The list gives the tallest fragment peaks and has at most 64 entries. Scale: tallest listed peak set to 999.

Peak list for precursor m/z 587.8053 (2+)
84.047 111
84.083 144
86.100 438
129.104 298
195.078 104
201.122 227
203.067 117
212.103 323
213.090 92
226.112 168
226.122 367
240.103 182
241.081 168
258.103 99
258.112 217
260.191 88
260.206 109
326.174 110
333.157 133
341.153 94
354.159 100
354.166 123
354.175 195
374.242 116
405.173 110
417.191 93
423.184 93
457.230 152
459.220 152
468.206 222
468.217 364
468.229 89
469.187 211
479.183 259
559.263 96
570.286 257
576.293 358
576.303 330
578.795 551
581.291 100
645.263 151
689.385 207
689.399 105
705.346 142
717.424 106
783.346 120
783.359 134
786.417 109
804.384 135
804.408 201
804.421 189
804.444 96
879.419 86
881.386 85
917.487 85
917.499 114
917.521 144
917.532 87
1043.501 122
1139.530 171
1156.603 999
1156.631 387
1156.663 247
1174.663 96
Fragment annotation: 578.795 (parent-H2O++) | 576.303 (y5) | 468.206 (b4-H2O) | 258.112 (b2) | 689.385 (y6) | 804.408 (y7) | 240.103 (b2-H2O) | 241.081 (b2-NH3) | 354.166 (b3-NH3) | 1043.501 (b9) | 783.346 (b7-H2O) | 374.242 (y3) | 917.499 (y8) | 581.291 (b5-H2O)
Best match: QELDISDNKL, near certain
Calculated monoisotopic mass: 1173.5877 Da
Error: +7.1 ppm
Backbone bonds with an ion: 6 of 9
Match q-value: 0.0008
From protein: Leucine-rich repeat serine/threonine-protein kinase 1 (LRRK1, Q38SD2)
Position in protein: 383-392
Measured neutral mass: 1173.596 Da
Order not fixed by the main ion series: Q1-E2, S6-D7, N8-K9

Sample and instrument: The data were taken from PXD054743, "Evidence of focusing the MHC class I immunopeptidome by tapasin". The biological material was derived from Homo sapiens. Recorded for this sample: strain: LCL 721.220; material: B-lymphoblast cell line; genotype: HLA-B*44:05 with tapasin; extract: MHC class I immunoaffinity purified peptides, acid eluted; fraction: 4. Peptides analyzed as is, no protease digest. Mass spectrometer used: TripleTOF 5600.